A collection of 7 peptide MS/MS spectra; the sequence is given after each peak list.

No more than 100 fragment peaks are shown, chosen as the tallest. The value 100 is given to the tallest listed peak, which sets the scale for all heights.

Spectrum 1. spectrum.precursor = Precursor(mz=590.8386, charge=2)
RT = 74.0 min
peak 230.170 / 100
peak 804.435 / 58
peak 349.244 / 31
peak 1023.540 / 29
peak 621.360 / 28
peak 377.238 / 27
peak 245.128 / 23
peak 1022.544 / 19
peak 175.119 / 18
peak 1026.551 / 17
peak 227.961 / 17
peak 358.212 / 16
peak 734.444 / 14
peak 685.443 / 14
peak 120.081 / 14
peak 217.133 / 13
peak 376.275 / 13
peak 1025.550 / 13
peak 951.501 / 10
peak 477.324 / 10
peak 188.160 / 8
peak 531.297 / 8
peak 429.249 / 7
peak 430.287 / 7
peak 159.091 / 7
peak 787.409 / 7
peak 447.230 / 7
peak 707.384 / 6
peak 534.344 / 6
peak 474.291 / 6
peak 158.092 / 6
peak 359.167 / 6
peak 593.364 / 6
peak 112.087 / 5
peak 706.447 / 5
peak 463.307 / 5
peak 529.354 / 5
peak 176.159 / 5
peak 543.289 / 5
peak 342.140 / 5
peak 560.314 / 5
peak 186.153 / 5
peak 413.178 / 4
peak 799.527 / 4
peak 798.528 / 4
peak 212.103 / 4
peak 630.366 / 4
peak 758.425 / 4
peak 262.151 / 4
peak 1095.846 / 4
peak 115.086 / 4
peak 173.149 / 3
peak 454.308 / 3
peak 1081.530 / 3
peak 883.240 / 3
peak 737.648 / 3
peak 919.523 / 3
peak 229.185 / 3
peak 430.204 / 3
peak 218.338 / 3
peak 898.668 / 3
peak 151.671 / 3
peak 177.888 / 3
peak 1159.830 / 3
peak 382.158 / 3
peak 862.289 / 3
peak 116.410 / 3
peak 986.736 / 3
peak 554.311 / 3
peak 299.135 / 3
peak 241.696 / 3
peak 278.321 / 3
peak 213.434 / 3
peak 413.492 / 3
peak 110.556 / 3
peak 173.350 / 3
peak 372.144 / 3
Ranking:
  (+229.16)-FPFLANSR, 99%
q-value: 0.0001
Precursor neutral mass: 1179.663 Da
Peak labels:
imm(R-NH3): 112.087
imm(F): 120.081
y1-NH3+: 158.092
y1+: 175.119
tag ion: 230.170
y2+: 262.151
a1+: 349.244
int PFL: 358.212
y3-NH3+: 359.167
b1+: 377.238
int PFLA: 429.249
y4-NH3+: 430.204
y4+: 447.230
b2+: 474.291
y5-NH3+: 543.289
y5+: 560.314
a3+: 593.364
b3+: 621.360
a4+: 706.447
y6+: 707.384
b4+: 734.444
y7-NH3+: 787.409
y7+: 804.435
b6+: 919.523

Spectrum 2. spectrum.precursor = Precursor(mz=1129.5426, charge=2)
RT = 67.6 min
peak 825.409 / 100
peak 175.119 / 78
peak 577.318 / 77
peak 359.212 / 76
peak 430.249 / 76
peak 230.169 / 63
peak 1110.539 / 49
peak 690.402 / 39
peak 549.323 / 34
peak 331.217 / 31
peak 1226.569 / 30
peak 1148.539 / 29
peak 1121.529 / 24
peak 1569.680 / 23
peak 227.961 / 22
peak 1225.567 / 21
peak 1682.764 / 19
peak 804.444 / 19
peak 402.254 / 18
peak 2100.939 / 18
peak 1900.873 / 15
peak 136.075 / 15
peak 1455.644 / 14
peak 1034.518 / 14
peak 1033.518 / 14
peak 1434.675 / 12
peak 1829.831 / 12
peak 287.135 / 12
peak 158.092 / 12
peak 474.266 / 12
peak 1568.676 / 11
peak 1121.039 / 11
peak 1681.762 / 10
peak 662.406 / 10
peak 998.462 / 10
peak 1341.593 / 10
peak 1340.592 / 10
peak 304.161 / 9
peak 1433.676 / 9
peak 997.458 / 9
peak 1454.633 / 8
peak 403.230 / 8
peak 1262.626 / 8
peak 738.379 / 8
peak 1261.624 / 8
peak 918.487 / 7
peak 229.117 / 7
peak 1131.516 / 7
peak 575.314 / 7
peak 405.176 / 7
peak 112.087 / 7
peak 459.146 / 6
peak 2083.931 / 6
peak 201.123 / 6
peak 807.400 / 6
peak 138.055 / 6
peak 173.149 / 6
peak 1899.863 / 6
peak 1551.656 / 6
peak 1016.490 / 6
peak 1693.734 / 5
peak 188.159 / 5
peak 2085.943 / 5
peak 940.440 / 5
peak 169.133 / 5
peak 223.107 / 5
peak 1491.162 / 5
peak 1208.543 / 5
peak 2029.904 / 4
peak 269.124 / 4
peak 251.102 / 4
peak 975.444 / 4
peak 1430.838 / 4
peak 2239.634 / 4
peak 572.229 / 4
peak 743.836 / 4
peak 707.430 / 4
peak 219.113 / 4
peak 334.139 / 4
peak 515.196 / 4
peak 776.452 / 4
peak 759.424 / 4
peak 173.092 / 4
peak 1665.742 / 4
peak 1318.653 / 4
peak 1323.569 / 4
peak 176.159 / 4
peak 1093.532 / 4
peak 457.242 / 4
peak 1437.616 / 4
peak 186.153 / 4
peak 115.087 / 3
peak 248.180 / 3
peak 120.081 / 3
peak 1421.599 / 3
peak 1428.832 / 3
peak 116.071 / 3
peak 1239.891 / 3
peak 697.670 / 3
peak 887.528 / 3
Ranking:
  (+229.16)-EAFLNNDDLGDSYTAVER, 99%
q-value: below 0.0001
Precursor neutral mass: 2257.071 Da
Peak labels:
imm(R-NH3): 112.087
imm(F): 120.081
imm(Y): 136.075
y1-NH3+: 158.092
int TA: 173.092
y1+: 175.119
int DL-CO: 201.123
int AF: 219.113
int SY-CO: 223.107
int DL: 229.117
tag ion: 230.169
int SY: 251.102
y2-NH3+: 287.135
y2+: 304.161
a1+: 331.217
b1+: 359.212
a2+: 402.254
y3+: 403.230
b2+: 430.249
y4-NH3+: 457.242
int NNDD: 459.146
y4+: 474.266
a3+: 549.323
y5+: 575.314
b3+: 577.318
a4+: 662.406
b4+: 690.402
y6+: 738.379
a5+: 776.452
b5+: 804.444
y7-H2O+: 807.400
y7+: 825.409
b6+: 918.487
y8+: 940.440
y9+: 997.458
y9+ 13C: 998.462
b7-NH3+: 1016.490
b7+: 1033.518
b7+ 13C: 1034.518
y10+: 1110.539
b8-NH3+: 1131.516
b8+: 1148.539
y11-NH3+: 1208.543
y11+: 1225.567
y11+ 13C: 1226.569
b9+: 1261.624
b9+ 13C: 1262.626
b10+: 1318.653
y12-NH3+: 1323.569
y12+: 1340.592
y12+ 13C: 1341.593
b11+: 1433.676
b11+ 13C: 1434.675
y13-NH3+: 1437.616
y13+: 1454.633
y13+ 13C: 1455.644
y14-NH3+: 1551.656
y14+: 1568.676
y15+: 1681.762
y15+ 13C: 1682.764
y17+: 1899.863

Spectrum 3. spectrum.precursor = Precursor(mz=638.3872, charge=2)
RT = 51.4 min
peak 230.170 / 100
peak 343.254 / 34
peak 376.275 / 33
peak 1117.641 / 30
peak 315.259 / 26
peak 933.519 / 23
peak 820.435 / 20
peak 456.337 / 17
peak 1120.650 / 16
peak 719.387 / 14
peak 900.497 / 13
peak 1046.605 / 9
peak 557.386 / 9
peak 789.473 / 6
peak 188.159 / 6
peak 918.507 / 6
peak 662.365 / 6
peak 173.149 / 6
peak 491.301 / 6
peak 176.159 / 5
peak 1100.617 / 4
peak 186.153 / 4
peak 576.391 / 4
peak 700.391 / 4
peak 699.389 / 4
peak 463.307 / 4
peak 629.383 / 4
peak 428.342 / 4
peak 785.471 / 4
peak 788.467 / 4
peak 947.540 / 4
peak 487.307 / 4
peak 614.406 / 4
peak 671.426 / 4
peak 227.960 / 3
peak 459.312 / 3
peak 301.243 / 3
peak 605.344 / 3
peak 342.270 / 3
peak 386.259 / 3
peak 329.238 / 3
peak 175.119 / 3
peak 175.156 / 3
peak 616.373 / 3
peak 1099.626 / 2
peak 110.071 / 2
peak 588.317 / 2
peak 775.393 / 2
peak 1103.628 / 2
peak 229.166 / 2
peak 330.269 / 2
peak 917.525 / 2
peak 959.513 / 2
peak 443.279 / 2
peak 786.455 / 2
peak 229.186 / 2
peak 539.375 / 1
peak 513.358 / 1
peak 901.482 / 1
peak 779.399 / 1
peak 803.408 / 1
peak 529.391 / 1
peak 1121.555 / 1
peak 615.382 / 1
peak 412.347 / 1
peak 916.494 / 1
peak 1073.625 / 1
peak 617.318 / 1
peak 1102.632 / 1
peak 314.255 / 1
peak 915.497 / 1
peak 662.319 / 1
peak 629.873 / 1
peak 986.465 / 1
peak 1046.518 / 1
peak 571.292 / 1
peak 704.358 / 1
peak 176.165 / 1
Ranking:
  (+229.16)-ILTGGNDK(+229.16), 99%
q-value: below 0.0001
Precursor neutral mass: 1274.760 Da
Peak labels:
tag ion: 230.170
a1+: 315.259
b1+: 343.254
y1+: 376.275
a2+: 428.342
b2+: 456.337
y2+: 491.301
a3+: 529.391
b3-H2O+: 539.375
b3+: 557.386
y3-NH3+: 588.317
y3+: 605.344
b4+: 614.406
p-H2O++: 629.383
p-NH3++: 629.873
y4+: 662.365
b5+: 671.426
y5+: 719.387
b6+: 785.471
y6-NH3+: 803.408
y6+: 820.435
b7+: 900.497
y7-NH3+: 916.494
y7+: 933.519

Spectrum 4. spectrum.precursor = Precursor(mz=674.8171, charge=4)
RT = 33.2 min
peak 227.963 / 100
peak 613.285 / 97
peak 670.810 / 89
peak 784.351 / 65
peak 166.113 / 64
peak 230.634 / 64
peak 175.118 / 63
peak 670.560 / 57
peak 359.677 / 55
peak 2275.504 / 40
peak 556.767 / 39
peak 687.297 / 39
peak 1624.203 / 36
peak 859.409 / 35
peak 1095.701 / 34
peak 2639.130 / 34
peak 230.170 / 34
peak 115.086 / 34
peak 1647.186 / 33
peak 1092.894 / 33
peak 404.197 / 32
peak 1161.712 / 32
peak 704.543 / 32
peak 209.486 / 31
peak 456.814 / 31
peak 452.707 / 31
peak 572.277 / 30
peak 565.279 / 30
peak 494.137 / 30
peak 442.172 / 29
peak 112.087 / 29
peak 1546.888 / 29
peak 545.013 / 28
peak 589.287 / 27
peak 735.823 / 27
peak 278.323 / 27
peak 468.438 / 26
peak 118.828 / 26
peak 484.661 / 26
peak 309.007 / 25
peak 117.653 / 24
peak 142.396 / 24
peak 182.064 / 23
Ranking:
  (+229.16)-RDENDNRPPPENEADEEERR, 90%
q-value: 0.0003
Precursor neutral mass: 2695.239 Da
Peak labels:
imm(R-NH3): 112.087
y2++: 166.113
y1+: 175.118
tag ion: 230.170
y3++: 230.634
y5++: 359.677
y7++: 452.707
b7-NH3++: 556.767
b7++: 565.279
y4-NH3+: 572.277
y15+++: 613.285
p-NH3++++: 670.560
p-NH3++++ 13C: 670.810
y11++: 687.297
y12++: 735.823
y13++: 784.351
b5+: 859.409

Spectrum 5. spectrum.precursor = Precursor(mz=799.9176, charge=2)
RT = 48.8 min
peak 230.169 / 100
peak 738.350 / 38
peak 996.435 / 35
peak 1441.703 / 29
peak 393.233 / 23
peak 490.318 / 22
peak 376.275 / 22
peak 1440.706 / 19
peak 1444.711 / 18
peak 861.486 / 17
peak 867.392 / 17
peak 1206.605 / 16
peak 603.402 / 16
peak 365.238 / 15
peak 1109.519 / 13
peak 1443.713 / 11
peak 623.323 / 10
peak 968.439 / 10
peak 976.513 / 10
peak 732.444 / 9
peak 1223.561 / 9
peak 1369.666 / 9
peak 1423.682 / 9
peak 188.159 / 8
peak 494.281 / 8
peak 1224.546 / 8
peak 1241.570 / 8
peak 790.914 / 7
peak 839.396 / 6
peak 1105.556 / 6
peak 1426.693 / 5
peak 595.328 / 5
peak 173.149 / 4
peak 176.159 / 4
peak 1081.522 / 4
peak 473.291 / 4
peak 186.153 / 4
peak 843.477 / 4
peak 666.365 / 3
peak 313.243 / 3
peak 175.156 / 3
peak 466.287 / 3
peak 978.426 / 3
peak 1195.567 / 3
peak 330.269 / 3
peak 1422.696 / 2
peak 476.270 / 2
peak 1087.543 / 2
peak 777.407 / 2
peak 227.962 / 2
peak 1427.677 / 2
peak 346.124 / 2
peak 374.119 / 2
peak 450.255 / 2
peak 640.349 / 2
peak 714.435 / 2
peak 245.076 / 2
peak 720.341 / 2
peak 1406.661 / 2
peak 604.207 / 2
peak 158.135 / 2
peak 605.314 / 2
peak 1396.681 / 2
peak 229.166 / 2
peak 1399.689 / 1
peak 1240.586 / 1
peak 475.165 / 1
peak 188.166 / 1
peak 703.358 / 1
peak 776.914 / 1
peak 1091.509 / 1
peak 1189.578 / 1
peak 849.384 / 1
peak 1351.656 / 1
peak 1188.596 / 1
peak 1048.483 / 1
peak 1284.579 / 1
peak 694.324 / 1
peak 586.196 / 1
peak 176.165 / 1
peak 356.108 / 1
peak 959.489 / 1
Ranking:
  (+229.16)-YTEDEELNK(+229.16), 99%
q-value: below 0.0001
Precursor neutral mass: 1597.821 Da
Peak labels:
tag ion: 230.169
int ED: 245.076
int TED: 346.124
int EDE-H2O: 356.108
a1+: 365.238
int EDE: 374.119
y1+: 376.275
b1+: 393.233
a2+: 466.287
y2-NH3+: 473.291
int TEDE: 475.165
b2-H2O+: 476.270
y2+: 490.318
b2+: 494.281
a3+: 595.328
y3+: 603.402
b3-H2O+: 605.314
b3+: 623.323
y4-H2O+: 714.435
b4-H2O+: 720.341
y4+: 732.444
b4+: 738.350
p-H2O++: 790.914
a5+: 839.396
y5-H2O+: 843.477
b5-H2O+: 849.384
y5+: 861.486
b5+: 867.392
y6-NH3+: 959.489
a6+: 968.439
y6+: 976.513
b6-H2O+: 978.426
b6+: 996.435
a7+: 1081.522
y7-H2O+: 1087.543
b7-H2O+: 1091.509
y7+: 1105.556
b7+: 1109.519
y8-H2O+: 1188.596
y8-NH3+: 1189.578
a8+: 1195.567
y8+: 1206.605
b8+: 1223.561

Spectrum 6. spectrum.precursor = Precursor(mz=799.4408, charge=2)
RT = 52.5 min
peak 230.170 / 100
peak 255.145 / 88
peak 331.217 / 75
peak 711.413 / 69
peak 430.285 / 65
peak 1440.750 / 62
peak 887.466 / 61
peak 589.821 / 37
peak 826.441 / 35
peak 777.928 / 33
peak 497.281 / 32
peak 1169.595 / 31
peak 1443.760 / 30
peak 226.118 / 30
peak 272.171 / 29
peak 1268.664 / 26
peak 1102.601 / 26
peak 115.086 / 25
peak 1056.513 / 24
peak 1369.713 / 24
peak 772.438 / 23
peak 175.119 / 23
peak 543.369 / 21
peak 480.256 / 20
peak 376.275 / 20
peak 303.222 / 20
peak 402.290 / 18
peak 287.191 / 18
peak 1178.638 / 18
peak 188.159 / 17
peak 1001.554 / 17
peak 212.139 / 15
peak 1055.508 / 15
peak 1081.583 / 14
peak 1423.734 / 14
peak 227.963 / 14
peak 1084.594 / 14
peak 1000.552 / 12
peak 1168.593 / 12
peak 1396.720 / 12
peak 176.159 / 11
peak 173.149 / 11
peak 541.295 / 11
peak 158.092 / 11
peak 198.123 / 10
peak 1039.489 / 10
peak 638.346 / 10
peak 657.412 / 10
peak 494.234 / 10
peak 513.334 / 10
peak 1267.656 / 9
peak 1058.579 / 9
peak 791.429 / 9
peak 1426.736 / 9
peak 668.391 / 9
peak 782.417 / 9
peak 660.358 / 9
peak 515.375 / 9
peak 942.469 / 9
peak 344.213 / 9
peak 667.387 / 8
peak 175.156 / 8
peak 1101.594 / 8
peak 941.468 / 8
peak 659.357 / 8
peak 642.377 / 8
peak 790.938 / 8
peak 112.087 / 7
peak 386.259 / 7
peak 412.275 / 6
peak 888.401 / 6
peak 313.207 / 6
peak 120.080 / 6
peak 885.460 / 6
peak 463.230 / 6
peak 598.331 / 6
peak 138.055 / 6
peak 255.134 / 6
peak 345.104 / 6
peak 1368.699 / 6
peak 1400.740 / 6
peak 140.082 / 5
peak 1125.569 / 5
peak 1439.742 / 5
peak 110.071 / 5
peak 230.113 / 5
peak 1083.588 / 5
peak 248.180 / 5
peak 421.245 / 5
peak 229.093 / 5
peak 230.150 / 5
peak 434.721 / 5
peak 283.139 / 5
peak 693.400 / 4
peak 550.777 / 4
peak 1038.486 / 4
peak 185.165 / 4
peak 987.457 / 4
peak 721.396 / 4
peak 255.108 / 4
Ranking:
  (+229.16)-TVINDDLTPQPR, 99%
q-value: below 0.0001
Precursor neutral mass: 1596.867 Da
Peak labels:
imm(R-NH3): 112.087
y1-NH3+: 158.092
y1+: 175.119
int PQ-CO: 198.123
int PQ: 226.118
tag ion: 230.170
y2-NH3+: 255.145
y2+: 272.171
a1+: 303.222
b1+: 331.217
int NDD: 345.104
a2+: 402.290
b2-H2O+: 412.275
b2+: 430.285
y4-NH3+: 480.256
y4+: 497.281
a3+: 515.375
b3+: 543.369
y5+: 598.331
b4+: 657.412
y6-H2O+: 693.400
y6+: 711.413
b5+: 772.438
y7+: 826.441
b6+: 887.466
y8+: 941.468
y8+ 13C: 942.469
b7+: 1000.552
y9-NH3+: 1038.486
y9+: 1055.508
b8-H2O+: 1083.588
b8+: 1101.594
y10+: 1168.593
y11+: 1267.656

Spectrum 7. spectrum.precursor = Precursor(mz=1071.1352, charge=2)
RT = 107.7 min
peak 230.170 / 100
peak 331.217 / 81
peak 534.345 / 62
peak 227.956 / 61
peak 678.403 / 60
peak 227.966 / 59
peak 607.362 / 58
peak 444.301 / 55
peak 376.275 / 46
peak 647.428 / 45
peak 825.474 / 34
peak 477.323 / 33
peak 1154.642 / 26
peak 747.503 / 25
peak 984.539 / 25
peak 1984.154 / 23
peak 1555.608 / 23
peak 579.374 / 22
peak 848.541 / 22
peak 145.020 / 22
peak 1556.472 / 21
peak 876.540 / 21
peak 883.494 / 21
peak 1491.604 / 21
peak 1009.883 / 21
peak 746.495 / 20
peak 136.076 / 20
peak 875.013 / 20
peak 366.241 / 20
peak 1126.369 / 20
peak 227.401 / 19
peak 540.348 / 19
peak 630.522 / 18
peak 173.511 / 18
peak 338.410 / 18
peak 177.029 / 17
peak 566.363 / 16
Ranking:
  (+229.16)-TIYAFGTVALEVLGTK(+229.16), 99%
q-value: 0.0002
Precursor neutral mass: 2140.256 Da
Peak labels:
imm(Y): 136.076
tag ion: 230.170
b1+: 331.217
y1+: 376.275
b2+: 444.301
y2+: 477.323
y3+: 534.345
a3+: 579.374
b3+: 607.362
y4+: 647.428
b4+: 678.403
y5+: 746.495
b5+: 825.474

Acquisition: The sample under study is from Drosophila melanogaster. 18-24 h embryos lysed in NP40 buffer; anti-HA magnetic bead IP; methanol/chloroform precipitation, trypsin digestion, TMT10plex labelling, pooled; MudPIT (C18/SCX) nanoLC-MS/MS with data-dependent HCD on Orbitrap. Sample details: material: embryos; time: 18-24 h after egg laying; extract: anti-HA immunoprecipitation; mixed conditions: BRWD3-HA IP and Oregon-R control IP, 3 replicates each. Digestion was done with trypsin. MS2 spectra: HCD, acquired on Orbitrap Fusion.